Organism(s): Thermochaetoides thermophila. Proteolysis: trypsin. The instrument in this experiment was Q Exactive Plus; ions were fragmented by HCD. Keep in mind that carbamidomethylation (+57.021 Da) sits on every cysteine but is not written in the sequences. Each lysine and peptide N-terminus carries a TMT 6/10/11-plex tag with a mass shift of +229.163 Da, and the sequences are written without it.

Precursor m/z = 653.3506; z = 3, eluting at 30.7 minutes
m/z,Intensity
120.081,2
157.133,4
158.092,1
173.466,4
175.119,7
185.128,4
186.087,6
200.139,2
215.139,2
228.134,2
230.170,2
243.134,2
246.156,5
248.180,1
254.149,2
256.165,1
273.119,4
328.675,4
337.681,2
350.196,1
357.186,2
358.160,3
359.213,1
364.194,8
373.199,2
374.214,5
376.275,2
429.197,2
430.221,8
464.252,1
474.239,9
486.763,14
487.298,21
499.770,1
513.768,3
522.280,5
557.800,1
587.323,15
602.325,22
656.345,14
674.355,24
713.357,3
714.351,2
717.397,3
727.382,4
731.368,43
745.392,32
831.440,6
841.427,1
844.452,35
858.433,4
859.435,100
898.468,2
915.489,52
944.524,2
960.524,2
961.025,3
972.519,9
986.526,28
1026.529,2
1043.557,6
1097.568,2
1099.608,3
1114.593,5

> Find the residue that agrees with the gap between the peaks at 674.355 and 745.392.
Taking the difference yields 71.037, in agreement with alanine (A), residue mass 71.037.

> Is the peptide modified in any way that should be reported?
No, none.

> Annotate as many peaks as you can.
175.12 is y1, 246.16 is y2, 374.21 is y3, 487.30 is y4, 602.33 is y5, 731.37 is y6, 844.45 is y7, 915.49 is y8, 986.53 is y9, 1099.61 is y10, 359.21 is b1, 474.24 is b2, 587.32 is b3, 674.36 is b4, 745.39 is b5, 859.44 is b6, 972.52 is b7, 1043.56 is b8, 1114.59 is b9, 158.09 is y1-NH3, 357.19 is y3-NH3, 713.36 is y6-H2O, 898.47 is y8-NH3, 656.35 is b4-H2O, 727.38 is b5-H2O, 841.43 is b6-H2O, 1026.53 is b8-NH3, 1097.57 is b9-NH3, 717.40 is a5, 831.44 is a6, 944.52 is a7, 157.13 is int(LA-CO), 185.13 is int(LA), 186.09 is int(AN), 200.14 is int(NL-CO), 215.14 is int(LE-CO), 228.13 is int(NL), 243.13 is int(LE), 256.17 is int(LAA), 273.12 is int(SAN), 358.16 is int(LED), 429.20 is int(ALED), 230.17 is tag ion

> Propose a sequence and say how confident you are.
1. EDISANLAALEDLQAR | 99%

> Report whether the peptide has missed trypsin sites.
No site was missed.

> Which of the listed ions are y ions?
y1, y2, y3, y4, y5, y6, y7, y8, y9 and y10.

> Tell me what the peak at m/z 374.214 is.
m/z 374.214, ion y3, the last 3 residues (QAR), charge 1+.